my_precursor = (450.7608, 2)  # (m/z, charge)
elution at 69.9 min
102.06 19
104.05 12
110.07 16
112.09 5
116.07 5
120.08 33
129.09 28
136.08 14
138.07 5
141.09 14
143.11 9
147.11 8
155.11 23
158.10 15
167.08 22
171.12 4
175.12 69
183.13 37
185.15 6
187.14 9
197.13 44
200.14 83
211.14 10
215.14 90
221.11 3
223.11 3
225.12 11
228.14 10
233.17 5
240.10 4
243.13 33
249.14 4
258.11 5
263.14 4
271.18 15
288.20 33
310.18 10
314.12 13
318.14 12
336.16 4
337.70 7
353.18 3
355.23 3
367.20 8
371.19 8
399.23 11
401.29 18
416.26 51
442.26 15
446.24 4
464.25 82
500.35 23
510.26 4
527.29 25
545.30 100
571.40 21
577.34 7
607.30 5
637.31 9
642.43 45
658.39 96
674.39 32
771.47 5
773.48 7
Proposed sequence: ELLEQLR
Confidence: 0.55
Alternatives: ELIEQLR [0.30]; EILEQLR [0.15]
Labelled peaks under the best match: 175.12 is y1 | 288.20 is y2 | 416.26 is y3 | 545.30 is y4 | 658.39 is y5 | 771.47 is y6 | 158.10 is y1-NH3 | 271.18 is y2-NH3 | 399.23 is y3-NH3 | 527.29 is y4-H2O | 225.12 is b2-H2O | 102.06 is a1 | 215.14 is a2 | 240.10 is int EQ-H2O | 258.11 is int EQ | 353.18 is int LEQ-H2O | 371.19 is int LEQ | 112.09 is immonium R-NH3

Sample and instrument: The analysed material came from Gallus gallus. Proteins were cut into peptides with trypsin. Acquired on Q Exactive.